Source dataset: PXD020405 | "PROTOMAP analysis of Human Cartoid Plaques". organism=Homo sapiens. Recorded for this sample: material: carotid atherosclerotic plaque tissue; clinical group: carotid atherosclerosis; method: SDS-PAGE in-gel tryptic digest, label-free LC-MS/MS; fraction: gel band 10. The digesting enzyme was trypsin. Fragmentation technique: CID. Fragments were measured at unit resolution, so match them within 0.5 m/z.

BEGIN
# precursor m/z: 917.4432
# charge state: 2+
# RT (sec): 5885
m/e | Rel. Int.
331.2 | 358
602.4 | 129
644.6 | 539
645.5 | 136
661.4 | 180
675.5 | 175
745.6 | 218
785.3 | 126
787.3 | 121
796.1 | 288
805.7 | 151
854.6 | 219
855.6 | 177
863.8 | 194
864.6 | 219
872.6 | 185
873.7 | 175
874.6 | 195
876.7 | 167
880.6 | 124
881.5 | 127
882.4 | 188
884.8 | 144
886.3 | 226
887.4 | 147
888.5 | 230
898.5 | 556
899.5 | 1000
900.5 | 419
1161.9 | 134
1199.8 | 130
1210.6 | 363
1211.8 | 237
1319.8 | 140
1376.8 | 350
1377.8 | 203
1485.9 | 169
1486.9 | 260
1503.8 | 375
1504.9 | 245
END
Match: NETLGGTC[+57.0215]LNVGC[+71.0371]IPSK, probability 0.70 / something else, probability 0.30
Measured neutral mass: 1832.872 Da
Ions assigned:
- y3, 331.2
- y6, 675.5
- y8, 888.5
- y12, 1319.8
- y13, 1376.8
- y14^2, 745.6
- y15^2, 796.1
- b14, 1503.8
- b14-NH3, 1486.9
- y13 isotope, 1377.8
- b14 isotope, 1504.9